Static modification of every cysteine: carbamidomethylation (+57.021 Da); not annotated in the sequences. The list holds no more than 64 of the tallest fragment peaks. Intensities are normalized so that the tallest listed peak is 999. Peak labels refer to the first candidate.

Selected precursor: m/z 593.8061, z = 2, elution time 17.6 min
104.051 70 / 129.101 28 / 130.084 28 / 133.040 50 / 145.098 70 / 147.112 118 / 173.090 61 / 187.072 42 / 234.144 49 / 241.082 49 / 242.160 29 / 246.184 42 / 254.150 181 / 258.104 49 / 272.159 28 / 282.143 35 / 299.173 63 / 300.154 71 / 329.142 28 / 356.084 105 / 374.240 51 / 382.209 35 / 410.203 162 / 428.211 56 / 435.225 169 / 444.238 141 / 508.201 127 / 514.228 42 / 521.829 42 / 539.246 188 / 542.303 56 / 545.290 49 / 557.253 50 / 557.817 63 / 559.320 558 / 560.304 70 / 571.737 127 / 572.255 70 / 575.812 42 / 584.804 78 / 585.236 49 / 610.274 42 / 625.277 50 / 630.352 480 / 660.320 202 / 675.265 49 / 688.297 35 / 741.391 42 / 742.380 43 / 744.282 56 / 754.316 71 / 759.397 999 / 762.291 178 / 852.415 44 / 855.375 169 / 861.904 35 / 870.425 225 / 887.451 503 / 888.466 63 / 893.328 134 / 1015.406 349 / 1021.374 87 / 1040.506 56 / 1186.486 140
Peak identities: 147.11 = y(1) +K; 246.18 = y(2) +V; 374.24 = y(3) +Q; 559.32 = y(5) +GQ; 630.35 = y(6) +A; 759.40 = y(7) +E; 887.45 = y(8) +Q; 444.24 = y(8)^2; 187.07 = b(2) +EG; 300.15 = b(3) +I; 428.21 = b(4) +Q; 557.25 = b(5) +E; 1040.51 = b(10); 129.10 = y(1)-18; 130.08 = y(1)-17; 542.30 = y(5)-17; 741.39 = y(7)-18; 742.38 = y(7)-17; 870.43 = y(8)-17; 435.23 = y(8)-18^2; 282.14 = b(3)-18; 410.20 = b(4)-18; 539.25 = b(5)-18; 610.27 = b(6)-18; 272.16 = a(3); 584.80 = parent-18^2; 299.17 = internal GIQ; 329.14 = internal QEA
First choice: EGIQEAGQQVK
Assignment confidence: very strong, 99%
Chemical formula: C49H83N15O19
Calculated monoisotopic mass: 1185.5990 Da
Explained intensity: 59%
Backbone bonds with an ion: 8 of 10
Protein: Stress-induced protein (CEY00_Acc05837, A0A2R6RKJ4)
Residues: 38-48
Species: Actinidia chinensis
Precursor neutral mass: 1185.598 Da

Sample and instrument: The material is from Actinidia chinensis. Conditions of this sample: material: extracellular vesicles from pollen; treatment: germinated pollen; medium: germination medium (10% sucrose, boric acid, calcium nitrate). enzyme=trypsin. Source instrument: TripleTOF 6600.